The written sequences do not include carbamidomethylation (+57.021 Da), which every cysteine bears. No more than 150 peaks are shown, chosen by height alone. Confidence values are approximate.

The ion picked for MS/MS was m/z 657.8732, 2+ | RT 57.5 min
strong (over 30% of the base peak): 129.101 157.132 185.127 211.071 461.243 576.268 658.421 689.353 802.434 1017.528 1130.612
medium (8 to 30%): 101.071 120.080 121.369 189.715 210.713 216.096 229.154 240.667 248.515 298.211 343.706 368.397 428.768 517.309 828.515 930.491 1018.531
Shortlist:
* ALLSQILDQSAR (99%)
Mods: none
Monoisotopic mass: 1313.7303 Da
Mass error: +1.2 ppm
Matched intensity: 60%
Cleavages seen: 7 of 11
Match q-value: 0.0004
Cleavage: one end was not made by the enzyme
Order taken from the database: A1-L2, Q9-R12
Annotation:
- immonium Q, 101.071
- a2, 157.132
- b2, 185.127
- internal SQ, 216.096
- b3, 298.211
- y4, 461.243
- y5, 576.268
- y6, 689.353
- y7, 802.434
- y8, 930.491
- y9, 1017.528
- y9 M+1, 1018.531
- y10, 1130.612

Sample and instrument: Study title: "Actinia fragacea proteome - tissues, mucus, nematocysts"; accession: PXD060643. This one is from Actinia fragacea. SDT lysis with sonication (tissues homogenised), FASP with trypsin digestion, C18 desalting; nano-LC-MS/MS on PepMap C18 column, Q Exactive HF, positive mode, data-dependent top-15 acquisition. Sample details: extract: SDT buffer protein extract, trypsin digest. Protein digestion was performed with trypsin. Acquisition was done on Q Exactive HF.